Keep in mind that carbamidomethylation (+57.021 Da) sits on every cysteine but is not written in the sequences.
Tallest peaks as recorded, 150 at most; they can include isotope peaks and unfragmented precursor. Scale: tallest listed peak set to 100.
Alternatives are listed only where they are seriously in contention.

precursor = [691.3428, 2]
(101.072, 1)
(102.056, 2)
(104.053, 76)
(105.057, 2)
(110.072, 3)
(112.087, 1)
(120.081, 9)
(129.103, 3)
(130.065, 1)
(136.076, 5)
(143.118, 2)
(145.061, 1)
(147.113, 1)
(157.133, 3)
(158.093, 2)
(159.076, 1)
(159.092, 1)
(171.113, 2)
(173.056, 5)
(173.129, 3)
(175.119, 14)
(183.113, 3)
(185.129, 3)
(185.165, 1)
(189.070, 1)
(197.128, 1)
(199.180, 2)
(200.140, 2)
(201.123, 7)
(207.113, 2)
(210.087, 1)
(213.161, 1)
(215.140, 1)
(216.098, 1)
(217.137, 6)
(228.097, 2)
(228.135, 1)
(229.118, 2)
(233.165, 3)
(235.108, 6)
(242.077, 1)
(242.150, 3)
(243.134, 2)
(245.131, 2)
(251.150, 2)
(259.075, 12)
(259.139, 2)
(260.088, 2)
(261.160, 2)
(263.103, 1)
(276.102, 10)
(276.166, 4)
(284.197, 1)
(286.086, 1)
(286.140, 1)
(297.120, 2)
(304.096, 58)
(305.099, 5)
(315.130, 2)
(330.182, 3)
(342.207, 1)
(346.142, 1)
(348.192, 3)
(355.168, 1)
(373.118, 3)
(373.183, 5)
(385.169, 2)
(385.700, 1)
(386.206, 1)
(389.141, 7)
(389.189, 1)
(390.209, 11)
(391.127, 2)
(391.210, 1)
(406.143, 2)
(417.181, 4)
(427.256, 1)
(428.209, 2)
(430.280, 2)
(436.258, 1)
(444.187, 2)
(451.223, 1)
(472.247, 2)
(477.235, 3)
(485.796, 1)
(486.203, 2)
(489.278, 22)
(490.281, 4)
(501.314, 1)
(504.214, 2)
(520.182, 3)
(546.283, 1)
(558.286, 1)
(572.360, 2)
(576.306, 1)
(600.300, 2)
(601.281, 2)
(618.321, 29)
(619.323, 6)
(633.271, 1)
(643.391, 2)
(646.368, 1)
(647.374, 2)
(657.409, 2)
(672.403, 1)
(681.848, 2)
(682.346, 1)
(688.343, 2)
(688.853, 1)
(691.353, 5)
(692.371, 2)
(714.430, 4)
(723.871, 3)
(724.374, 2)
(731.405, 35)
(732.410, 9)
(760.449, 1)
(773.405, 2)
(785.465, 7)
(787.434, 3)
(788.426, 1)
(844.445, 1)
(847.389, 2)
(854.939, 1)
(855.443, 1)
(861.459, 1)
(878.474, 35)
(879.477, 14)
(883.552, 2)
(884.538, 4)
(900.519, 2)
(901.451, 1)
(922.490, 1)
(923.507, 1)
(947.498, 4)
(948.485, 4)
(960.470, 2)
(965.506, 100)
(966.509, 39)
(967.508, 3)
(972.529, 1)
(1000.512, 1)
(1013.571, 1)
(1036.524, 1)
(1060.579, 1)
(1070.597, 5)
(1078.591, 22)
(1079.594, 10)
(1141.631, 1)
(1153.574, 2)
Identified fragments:
| m/z | ion |
|---|---|
| 175.12 | y1 |
| 276.17 | y2 |
| 390.21 | y3 |
| 489.28 | y4 |
| 618.32 | y5 |
| 731.41 | y6 |
| 878.47 | y7 |
| 965.51 | y8 |
| 1078.59 | y9 |
| 173.06 | b2 |
| 304.10 | b3 |
| 417.18 | b4 |
| 504.21 | b5 |
| 158.09 | y1-NH3 |
| 259.14 | y2-NH3 |
| 373.18 | y3-NH3 |
| 472.25 | y4-NH3 |
| 947.50 | y8-H2O |
| 948.49 | y8-NH3 |
| 1060.58 | y9-H2O |
| 286.09 | b3-H2O |
| 486.20 | b5-H2O |
| 633.27 | b6-H2O |
| 145.06 | a2 |
| 276.10 | a3 |
| 389.19 | a4 |
| 173.13 | int(IS-CO) |
| 183.11 | int(IS-H2O) |
| 189.07 | int(GM) |
| 201.12 | int(IS) |
| 207.11 | int(SF-CO) |
| 215.14 | int(LE-CO) |
| 216.10 | int(NT) |
| 217.14 | int(MI-CO) |
| 229.12 | int(EV) |
| 233.17 | int(FL-CO) |
| 235.11 | int(SF) |
| 243.13 | int(LE) |
| 245.13 | int(MI) |
| 261.16 | int(FL) |
| 330.18 | int(ISF-H2O) |
| 348.19 | int(ISF) |
| 477.24 | int(SFLE) |
| 102.06 | E immonium |
| 104.05 | M immonium |
| 112.09 | R-NH3 immonium |
| 120.08 | F immonium |
| 105.06 | M immonium 13C |
| 305.10 | b3 13C |
| 391.21 | y3 13C |
| 490.28 | y4 13C |
| 619.32 | y5 13C |
| 732.41 | y6 13C |
| 879.48 | y7 13C |
| 966.51 | y8 13C |
| 967.51 | y8 13C2 |
| 1079.59 | y9 13C |
Assignment: DGMISFLEVNTR
Confidence: 99%
Mods: none | Formula: C59H96N16O20S | Matched intensity: 76% | Backbone bonds with an ion: 10 of 11 | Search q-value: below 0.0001 | Protein: biotin carboxylase (accC, Q0RRE8) | Neutral mass: 1380.671 Da | Order taken from the database: D1-G2

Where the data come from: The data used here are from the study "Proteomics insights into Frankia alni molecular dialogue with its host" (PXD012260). Biological source: Frankia alni ACN14a. Recorded for this sample: strain: ACN14a. Proteolysis was carried out with trypsin. The instrument was Q Exactive.